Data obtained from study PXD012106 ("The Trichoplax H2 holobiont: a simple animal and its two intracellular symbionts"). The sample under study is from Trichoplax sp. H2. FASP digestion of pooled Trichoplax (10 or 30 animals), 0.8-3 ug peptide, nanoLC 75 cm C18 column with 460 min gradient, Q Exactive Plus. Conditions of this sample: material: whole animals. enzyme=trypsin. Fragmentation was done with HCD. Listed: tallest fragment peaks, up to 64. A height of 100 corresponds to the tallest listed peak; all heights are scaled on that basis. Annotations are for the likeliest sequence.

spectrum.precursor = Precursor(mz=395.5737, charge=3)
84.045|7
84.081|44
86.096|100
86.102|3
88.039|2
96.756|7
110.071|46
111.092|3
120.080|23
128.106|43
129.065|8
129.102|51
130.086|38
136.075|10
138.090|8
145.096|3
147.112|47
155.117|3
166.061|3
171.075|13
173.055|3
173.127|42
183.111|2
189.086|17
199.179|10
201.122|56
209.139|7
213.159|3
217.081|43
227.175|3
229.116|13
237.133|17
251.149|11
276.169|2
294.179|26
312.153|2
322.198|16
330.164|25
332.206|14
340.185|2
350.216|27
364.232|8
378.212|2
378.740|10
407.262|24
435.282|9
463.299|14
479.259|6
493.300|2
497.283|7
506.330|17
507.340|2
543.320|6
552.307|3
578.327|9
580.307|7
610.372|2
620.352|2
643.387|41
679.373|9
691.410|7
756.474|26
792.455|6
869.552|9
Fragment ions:
147.112	y1 +K
294.179	y2 +F
407.262	y3 +L
506.330	y4 +V
643.387	y5 +H
322.198	y5²⁺
756.474	y6 +I
378.740	y6²⁺
869.552	y7 +L
435.282	y7²⁺
543.320	y9²⁺ +TD
201.122	b2 +VT
679.373	b6
129.102	y1-H2O
130.086	y1-NH3
276.169	y2-H2O
183.111	b2-H2O
173.127	a2
189.086	int TD-CO
199.179	int LI-CO
209.139	int HV-CO
213.159	int VL
217.081	int TD
227.175	int LI
229.116	int DL
237.133	int HV
251.149	int IH
312.153	int TDL-H2O
330.164	int TDL
350.216	int IHV
364.232	int LIH
463.299	int LIHV
479.259	int DLIH
497.283	int HVLF
84.081	imm(K-NH3)
86.096	imm(L/I)
88.039	imm(D)
110.071	imm(H)
120.080	imm(F)
Likeliest peptide: VTDLIHVLFK (prob. 0.99)
PTMs: none | Chemical formula: C57H93N13O14 | Calculated monoisotopic mass: 1183.6965 Da | Matched intensity: 84% | Backbone bonds with an ion: 9 of 9 | Source protein: TOG domain-containing protein (TRIADDRAFT_51271, B3RI53) | Location: 824-833 | Neutral mass: 1183.699 Da | Order taken from the database: none